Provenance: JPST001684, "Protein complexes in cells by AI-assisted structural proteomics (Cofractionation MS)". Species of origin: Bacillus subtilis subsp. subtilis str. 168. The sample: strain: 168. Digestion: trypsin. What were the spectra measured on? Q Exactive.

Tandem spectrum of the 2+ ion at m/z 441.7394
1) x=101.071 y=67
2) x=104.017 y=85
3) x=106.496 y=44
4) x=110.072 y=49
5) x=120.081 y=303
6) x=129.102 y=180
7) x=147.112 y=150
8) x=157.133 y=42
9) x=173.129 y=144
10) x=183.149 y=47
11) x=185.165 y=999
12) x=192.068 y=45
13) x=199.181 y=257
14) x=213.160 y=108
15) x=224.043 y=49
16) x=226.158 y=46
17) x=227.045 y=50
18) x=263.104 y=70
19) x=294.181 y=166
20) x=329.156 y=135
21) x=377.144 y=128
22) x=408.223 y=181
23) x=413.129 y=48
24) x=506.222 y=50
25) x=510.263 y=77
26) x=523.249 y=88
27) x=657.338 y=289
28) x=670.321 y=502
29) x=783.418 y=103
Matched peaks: y1 at 147.112, y2 at 294.181, y3 at 408.223, y4 at 523.249, y5 at 670.321, y6 at 783.418, b2 at 213.160, y1-H2O at 129.102, y4-NH3 at 506.222, a2 at 185.165, internal FD at 263.104, internal FDN at 377.144, imm(F) at 120.081
Possible peptides:
1. VIFDNFK (99%)
Mods: none | Molecular formula: C43H63N9O11 | Precursor mass error: -0.5 ppm | Explained intensity: 67% | Bond coverage: 6 of 6 | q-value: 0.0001 | Source protein: Uncharacterized protein YhgE (yhgE, P32399) | Position in protein: 168-174 | Neutral mass: 881.464 Da